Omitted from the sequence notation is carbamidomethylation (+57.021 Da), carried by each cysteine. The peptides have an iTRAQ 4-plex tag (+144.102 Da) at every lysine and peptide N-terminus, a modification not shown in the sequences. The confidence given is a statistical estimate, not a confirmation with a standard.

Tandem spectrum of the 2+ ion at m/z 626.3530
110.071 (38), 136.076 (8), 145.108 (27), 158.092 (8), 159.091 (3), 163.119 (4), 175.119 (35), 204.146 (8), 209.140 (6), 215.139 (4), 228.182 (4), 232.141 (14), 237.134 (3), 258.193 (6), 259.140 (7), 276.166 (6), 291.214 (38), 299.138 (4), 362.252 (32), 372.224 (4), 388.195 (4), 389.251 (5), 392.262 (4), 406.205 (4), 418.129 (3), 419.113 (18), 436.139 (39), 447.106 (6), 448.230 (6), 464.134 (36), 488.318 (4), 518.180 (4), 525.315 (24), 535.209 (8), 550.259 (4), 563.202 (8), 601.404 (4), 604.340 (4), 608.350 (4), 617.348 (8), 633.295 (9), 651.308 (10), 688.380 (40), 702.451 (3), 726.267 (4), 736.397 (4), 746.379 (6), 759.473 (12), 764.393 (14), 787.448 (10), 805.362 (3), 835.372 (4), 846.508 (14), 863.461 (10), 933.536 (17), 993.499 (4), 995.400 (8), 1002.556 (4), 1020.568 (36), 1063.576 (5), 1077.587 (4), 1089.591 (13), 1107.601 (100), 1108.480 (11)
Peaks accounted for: 175.119 y1 | 276.166 y2 | 389.251 y3 | 488.318 y4 | 601.404 y5 | 702.451 y6 | 759.473 y7 | 846.508 y8 | 933.536 y9 | 1020.568 y10 | 232.141 b1 | 406.205 b3 | 550.259 b5 | 651.308 b6 | 764.393 b7 | 863.461 b8 | 1077.587 b10 | 158.092 y1-NH3 | 259.140 y2-NH3 | 372.224 y3-NH3 | 1002.556 y10-H2O | 388.195 b3-H2O | 633.295 b6-H2O | 746.379 b7-H2O | 204.146 a1 | 736.397 a7 | 617.348 parent-H2O^2 | 145.108 cleaved tag
Rank 1: SSSSGTLVLTR
Est. probability: 99%
Modified residues: only the fixed ones | Intensity explained: 36% | Cleavages seen: 10 of 10 | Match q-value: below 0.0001

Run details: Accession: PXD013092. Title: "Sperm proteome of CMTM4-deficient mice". The sample was sourced from Mus musculus. Proteins were subjected to digestion with trypsin. Recorded on Q Exactive.